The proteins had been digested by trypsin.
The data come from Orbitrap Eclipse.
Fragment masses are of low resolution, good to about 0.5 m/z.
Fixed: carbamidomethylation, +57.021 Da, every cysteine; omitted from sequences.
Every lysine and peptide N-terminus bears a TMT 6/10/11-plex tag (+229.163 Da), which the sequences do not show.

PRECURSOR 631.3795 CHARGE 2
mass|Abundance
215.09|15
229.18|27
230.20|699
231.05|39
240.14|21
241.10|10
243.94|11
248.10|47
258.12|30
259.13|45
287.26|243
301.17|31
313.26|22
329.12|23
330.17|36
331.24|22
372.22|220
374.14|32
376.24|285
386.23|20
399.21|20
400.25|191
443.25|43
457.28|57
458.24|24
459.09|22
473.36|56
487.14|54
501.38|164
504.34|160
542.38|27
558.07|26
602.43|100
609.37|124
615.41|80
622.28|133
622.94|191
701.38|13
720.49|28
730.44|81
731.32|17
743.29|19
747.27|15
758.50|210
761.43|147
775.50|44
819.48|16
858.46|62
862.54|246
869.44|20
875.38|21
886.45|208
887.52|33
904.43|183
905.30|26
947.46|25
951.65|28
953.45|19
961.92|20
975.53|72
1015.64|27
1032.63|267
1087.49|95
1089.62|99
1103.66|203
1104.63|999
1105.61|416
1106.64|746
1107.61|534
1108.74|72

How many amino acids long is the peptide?
Length: 7 residues.

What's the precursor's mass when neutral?
(m/z − 1.00728) × 2 = 1260.744 Da.

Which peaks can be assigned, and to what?
376.24 -> y1 +K; 504.34 -> y2 +Q; 761.43 -> y4 +EQ; 862.54 -> y5 +T; 975.53 -> y6 +L; 287.26 -> b1 +G; 400.25 -> b2 +L; 501.38 -> b3 +T; 758.50 -> b5 +EQ; 886.45 -> b6 +Q; 615.41 -> y3-NH3; 869.44 -> b6-NH3; 259.13 -> a1; 473.36 -> a3; 730.44 -> a5; 858.46 -> a6; 372.22 -> a2 or y4-H2O++; 622.28 -> prec-H2O++; 887.52 -> b6 13C

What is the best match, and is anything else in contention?
GLTEQQK, 99%

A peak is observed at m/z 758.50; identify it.
Peak at m/z 758.50, assigned b5: the first 5 residues (GLTEQ), charge 1+.

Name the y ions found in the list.
y1, y2, y4, y5 and y6.

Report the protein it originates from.
X-ray repair cross-complementing protein 5 (Xrcc5, P27641), residues 196 to 202.

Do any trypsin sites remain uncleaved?
Count: 0.